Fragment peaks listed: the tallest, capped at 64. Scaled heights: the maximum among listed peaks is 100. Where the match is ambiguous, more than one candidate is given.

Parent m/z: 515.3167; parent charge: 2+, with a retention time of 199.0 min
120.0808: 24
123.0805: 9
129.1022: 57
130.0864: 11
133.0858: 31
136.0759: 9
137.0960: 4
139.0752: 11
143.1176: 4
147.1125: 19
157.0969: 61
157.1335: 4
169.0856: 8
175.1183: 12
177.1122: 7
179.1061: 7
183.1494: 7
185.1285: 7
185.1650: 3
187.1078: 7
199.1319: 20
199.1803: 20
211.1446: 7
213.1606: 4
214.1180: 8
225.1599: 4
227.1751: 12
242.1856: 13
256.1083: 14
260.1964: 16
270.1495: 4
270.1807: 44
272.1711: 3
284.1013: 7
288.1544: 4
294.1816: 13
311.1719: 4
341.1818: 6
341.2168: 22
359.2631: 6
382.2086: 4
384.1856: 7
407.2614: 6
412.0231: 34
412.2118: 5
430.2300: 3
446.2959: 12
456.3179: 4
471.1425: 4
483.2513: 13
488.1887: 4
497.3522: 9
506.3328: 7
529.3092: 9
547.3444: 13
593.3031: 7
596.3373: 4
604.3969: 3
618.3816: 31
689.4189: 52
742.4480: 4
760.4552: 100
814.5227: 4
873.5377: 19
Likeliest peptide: (+43.01)-LIAAATSVLK 0.99
Mods: carbamylation on the N-terminus | Error: -4.0 ppm | Matched intensity: 58% | From protein: Cyclin-C (CCNC, P24863) | Neutral mass: 1028.619 Da
Marked peaks:
120.0808: 24 unassigned
123.0805: 9 unassigned
129.1022: 57 a1
130.0864: 11 y1-17
133.0858: 31 unassigned
136.0759: 9 unassigned
137.0960: 4 unassigned
139.0752: 11 unassigned
143.1176: 4 unassigned
147.1125: 19 y1
157.0969: 61 b1
157.1335: 4 internal IA-28
169.0856: 8 unassigned
175.1183: 12 unassigned
177.1122: 7 unassigned
179.1061: 7 unassigned
183.1494: 7 unassigned
185.1285: 7 internal IA
185.1650: 3 internal VL-28
187.1078: 7 internal SV
199.1319: 20 unassigned
199.1803: 20 unassigned
211.1446: 7 unassigned
213.1606: 4 internal VL
214.1180: 8 internal AAA
225.1599: 4 unassigned
227.1751: 12 unassigned
242.1856: 13 a2
256.1083: 14 unassigned
260.1964: 16 y2
270.1495: 4 unassigned
270.1807: 44 b2
272.1711: 3 unassigned
284.1013: 7 unassigned
288.1544: 4 internal TSV
294.1816: 13 unassigned
311.1719: 4 unassigned
341.1818: 6 unassigned
341.2168: 22 b3
359.2631: 6 y3
382.2086: 4 unassigned
384.1856: 7 unassigned
407.2614: 6 unassigned
412.0231: 34 unassigned
412.2118: 5 unassigned
430.2300: 3 unassigned
446.2959: 12 y4
456.3179: 4 unassigned
471.1425: 4 unassigned
483.2513: 13 unassigned
488.1887: 4 unassigned
497.3522: 9 unassigned
506.3328: 7 unassigned
529.3092: 9 unassigned
547.3444: 13 y5
593.3031: 7 unassigned
596.3373: 4 unassigned
604.3969: 3 unassigned
618.3816: 31 y6
689.4189: 52 y7
742.4480: 4 y8-18
760.4552: 100 y8
814.5227: 4 unassigned
873.5377: 19 y9

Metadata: The sample was obtained from Homo sapiens. Sample conditions: run type: fraction series; strain: HEK293; material: cells; dose: 250 µg peptide; fraction: 05. Proteolytic enzyme: trypsin. Fragmentation used: HCD.